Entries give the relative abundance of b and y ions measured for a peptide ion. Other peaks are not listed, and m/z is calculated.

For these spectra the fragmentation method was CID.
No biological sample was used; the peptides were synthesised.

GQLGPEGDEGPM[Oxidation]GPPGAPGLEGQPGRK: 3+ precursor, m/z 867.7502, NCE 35
299.171	3	b3
321.688	1	y6^2
356.193	5	b4
386.209	1	y7^2
457.288	9	y4
471.262	1	y9^2
519.788	51	y10^2
555.307	2	y11^2
582.288	6	b6
583.817	2	y12^2
585.347	1	y5
632.344	5	y13^2
642.368	6	y6
680.870	14	y14^2
709.381	16	y15^2
754.337	3	b8
771.411	3	y7
831.425	8	y17^2
859.936	9	y18^2
883.379	2	b9
924.457	16	y19^2
940.401	1	b10
941.516	2	y9
981.971	2	y20^2
1010.481	23	y21^2
1038.569	7	y10
1075.003	3	y22^2
1123.529	75	y23^2
1152.040	100	y24^2
1166.628	2	y12
1184.489	3	b12
1208.582	49	y25^2
1241.510	2	b13
1563.674	10	b17
1564.790	8	y16

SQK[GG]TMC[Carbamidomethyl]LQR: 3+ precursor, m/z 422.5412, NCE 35
175.119	9	y1
208.634	4	y3^2
216.098	25	b2
229.622	1	b3^2
280.145	5	b4^2
288.650	20	y4^2
303.178	30	y2
345.666	24	b5^2
354.170	25	y5^2
404.694	38	y6^2
416.262	52	y3
458.236	10	b3
482.223	9	b7^2
525.763	100	y7^2
546.252	6	b8^2
559.283	12	b4
576.292	99	y4
589.792	3	y8^2
690.324	7	b5
707.333	5	y5
850.355	2	b6

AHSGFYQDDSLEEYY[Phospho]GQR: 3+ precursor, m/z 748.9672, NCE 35
250.616	2	b5^2
296.135	1	b3
302.118	2	y4^2
303.178	7	y2
332.148	2	b6^2
353.157	1	b4
360.199	32	y3
383.650	21	y5^2
396.177	4	b7^2
448.171	12	y6^2
453.691	5	b8^2
500.225	6	b5
511.204	12	b9^2
512.692	14	y7^2
554.720	13	b10^2
569.234	17	y8^2
603.229	53	y4
611.262	27	b11^2
612.750	21	y9^2
663.289	25	b6
670.264	19	y10^2
675.784	54	b12^2
727.777	56	y11^2
740.305	100	b13^2
766.292	52	y5
791.347	12	b7
791.807	9	y12^2
821.836	34	b14^2
873.338	8	y13^2
895.335	30	y6
906.374	9	b8
943.351	43	b15^2
946.872	1	y14^2
971.862	11	b16^2
975.383	7	y15^2
1018.899	6	y16^2
1021.401	11	b9
1024.377	28	y7
1035.891	25	b17^2
1087.429	2	y17^2
1108.433	18	b10
1137.461	6	y8
1221.517	23	b11
1224.493	2	y9
1350.560	18	b12
1479.602	3	b13

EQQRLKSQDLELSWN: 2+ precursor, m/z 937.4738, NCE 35
319.140	2	y2
386.167	2	b3
519.256	2	y4
542.268	13	b4
557.286	4	b9^2
613.828	7	b10^2
648.299	4	y5
655.352	13	b5
666.843	4	y11^2
678.349	9	b11^2
734.891	15	b12^2
744.894	7	y12^2
761.383	7	y6
778.407	17	b13^2
783.447	54	b6
808.923	9	y13^2
870.479	72	b7
871.447	100	b14^2
872.952	17	y14^2
876.410	9	y7
998.538	13	b8
1004.468	2	y8
1091.500	9	y9
1113.565	28	b9
1219.595	2	y10
1226.649	11	b10
1332.679	13	y11
1355.691	20	b11
1468.775	9	b12
1488.781	4	y12
1555.807	7	b13

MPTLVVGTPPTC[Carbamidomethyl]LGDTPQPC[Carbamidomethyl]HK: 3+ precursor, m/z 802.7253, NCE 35
330.148	3	b3
383.687	4	y6^2
434.211	5	y7^2
443.232	7	b4
444.202	2	y3
520.235	1	y9^2
541.255	12	y4
542.301	18	b5
576.777	2	y10^2
641.369	20	b6
656.792	2	y11^2
669.314	2	y5
698.391	6	b7
755.842	3	y13^2
766.366	16	y6
804.369	4	y14^2
854.893	26	y15^2
867.414	9	y7
883.403	93	y16^2
932.938	100	y17^2
982.441	53	y8
1039.463	20	y9
1089.538	12	y20^2
1094.591	1	b11
1130.532	3	b21^2
1138.064	4	y21^2
1152.547	2	y10
1254.622	1	b12
1312.577	1	y11
1539.755	2	b15

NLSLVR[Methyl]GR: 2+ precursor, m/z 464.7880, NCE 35
175.119	25	y1
228.134	69	b2
232.140	33	y2
251.166	3	y4^2
307.708	13	y5^2
315.166	19	b3
349.221	2	b6^2
351.224	70	y6^2
377.732	5	b7^2
402.257	14	y3
407.767	100	y7^2
428.250	34	b4
501.326	21	y4
527.319	11	b5
614.410	21	y5
697.436	14	b6
701.442	62	y6
754.457	28	b7
814.526	2	y7

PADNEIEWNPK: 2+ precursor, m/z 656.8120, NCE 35
244.166	39	y2
284.124	24	b3
358.208	32	y3
398.167	13	b4
527.210	44	b5
544.288	74	y4
608.286	2	y10^2
640.294	29	b6
673.330	83	y5
769.336	25	b7
786.414	100	y6
915.457	25	y7
955.416	19	b8
1029.500	27	y8
1069.458	23	b9
1144.527	64	y9
1215.564	25	y10